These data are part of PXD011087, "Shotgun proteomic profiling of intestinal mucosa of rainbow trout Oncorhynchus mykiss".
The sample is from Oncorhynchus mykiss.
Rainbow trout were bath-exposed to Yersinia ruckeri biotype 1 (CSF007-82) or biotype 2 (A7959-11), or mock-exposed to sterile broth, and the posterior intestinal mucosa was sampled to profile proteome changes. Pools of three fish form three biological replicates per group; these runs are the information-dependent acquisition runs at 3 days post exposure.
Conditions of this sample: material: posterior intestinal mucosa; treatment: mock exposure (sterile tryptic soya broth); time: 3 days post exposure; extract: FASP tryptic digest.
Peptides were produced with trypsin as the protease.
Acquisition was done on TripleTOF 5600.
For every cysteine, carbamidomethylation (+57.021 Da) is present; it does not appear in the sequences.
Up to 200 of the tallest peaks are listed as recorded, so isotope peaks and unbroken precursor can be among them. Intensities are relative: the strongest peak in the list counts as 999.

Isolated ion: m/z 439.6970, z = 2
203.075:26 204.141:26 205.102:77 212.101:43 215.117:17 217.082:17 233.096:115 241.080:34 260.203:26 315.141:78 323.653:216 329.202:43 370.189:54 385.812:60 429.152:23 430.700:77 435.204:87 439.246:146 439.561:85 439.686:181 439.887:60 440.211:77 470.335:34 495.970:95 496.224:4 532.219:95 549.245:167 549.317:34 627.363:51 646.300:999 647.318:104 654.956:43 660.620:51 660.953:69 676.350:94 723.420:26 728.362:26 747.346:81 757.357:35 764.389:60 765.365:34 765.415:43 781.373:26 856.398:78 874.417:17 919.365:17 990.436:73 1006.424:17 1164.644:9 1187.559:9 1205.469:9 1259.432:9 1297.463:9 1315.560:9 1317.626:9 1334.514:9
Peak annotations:
| m/z | ion |
|---|---|
| 435.204 | y3 |
| 549.245 | y4 |
| 646.300 | y5 |
| 323.653 | y5 2+ |
| 747.346 | y6 |
| 233.096 | b2 |
| 532.219 | y4-NH3 |
| 315.141 | y5-NH3 2+ |
| 205.102 | a2 |
Peptide: MTPNMER (0.99)
Modifications: none
Elemental formula: C34H59N11O12S2
Calculated mass: 877.3786 Da
Precursor error: +1.0 ppm
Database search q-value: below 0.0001
Measured neutral mass: 877.379 Da